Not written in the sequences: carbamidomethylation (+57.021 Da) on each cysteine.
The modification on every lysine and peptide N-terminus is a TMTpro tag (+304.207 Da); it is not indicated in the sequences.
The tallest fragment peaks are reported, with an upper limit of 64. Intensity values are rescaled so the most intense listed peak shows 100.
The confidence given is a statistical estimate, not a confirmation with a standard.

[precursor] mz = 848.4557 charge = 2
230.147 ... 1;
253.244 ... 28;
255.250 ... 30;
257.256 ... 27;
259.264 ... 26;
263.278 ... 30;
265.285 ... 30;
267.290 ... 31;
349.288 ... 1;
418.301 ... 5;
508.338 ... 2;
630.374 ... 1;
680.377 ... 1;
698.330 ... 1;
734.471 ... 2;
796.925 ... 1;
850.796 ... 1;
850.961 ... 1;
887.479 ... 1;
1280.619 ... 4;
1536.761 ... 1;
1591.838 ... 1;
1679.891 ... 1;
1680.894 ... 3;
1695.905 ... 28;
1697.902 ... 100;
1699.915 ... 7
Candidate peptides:
1) YDDTYPSVK, weak
Assigned peaks: y4 at 734.471 | b3 at 698.330 | prec at 1695.905

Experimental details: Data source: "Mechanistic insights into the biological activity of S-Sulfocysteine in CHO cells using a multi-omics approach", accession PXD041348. Sample origin: Cricetulus griseus. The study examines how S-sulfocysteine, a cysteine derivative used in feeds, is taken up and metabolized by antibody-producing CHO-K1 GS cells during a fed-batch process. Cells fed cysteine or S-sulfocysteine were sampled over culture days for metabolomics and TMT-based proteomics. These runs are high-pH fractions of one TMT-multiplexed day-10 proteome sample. Conditions of this sample: run type: fraction series; strain: CHO-K1 GS; material: cells; extract: tryptic peptides, high pH reversed-phase fraction; fraction: fraction 2. The protease here was trypsin. Instrument = timsTOF Pro.